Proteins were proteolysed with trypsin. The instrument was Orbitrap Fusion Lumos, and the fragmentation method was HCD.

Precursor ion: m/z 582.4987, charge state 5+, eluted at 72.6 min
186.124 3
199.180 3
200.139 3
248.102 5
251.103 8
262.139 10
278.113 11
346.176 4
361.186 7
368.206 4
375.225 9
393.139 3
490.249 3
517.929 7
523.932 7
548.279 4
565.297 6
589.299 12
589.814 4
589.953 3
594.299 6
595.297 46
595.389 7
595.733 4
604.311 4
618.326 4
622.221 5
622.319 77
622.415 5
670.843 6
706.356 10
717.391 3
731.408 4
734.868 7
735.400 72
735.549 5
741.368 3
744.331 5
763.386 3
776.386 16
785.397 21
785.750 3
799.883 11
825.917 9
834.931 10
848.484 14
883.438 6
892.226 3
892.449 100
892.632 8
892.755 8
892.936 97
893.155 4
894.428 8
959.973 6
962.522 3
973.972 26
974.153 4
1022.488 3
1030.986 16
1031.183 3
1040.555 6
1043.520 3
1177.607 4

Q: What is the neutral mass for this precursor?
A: Mass (neutral) 2907.457 Da, computed as (m/z − 1.00728) × 5.

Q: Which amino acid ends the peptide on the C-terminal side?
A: Residue: lysine (K).

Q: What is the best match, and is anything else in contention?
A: GKAEAHFSLVHYAGTVDYNIIGW(kyn)LDK
Confidence: fairly high

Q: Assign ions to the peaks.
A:
ion	m/z
b17²⁺	892.449
y5	622.319
y6	735.400
b17³⁺	595.297
b18²⁺	973.972
b15²⁺	785.397
b19²⁺	1030.986
b15-H2O²⁺	776.386
y7	848.484
b11²⁺	589.299
internal YN	278.113
b13²⁺	706.356
y2	262.139
b16²⁺	834.931
b16-H2O²⁺	825.917
y3	375.225
b14²⁺	734.868
b15³⁺	523.932
internal IGW(kyn)	361.186
b17-H2O²⁺	883.438
b10	1040.555
b6	594.299
y4	565.297
b12²⁺	670.843
internal GW(kyn)	248.102
y6²⁺	368.206
y5-H2O	604.311
b11	1177.607
y4-NH3	548.279
y8	962.522
b2	186.124
internal DYN	393.139
b19-NH3²⁺	1022.488
y6-H2O	717.391
b14³⁺	490.249
internal KA	200.139
b7	741.368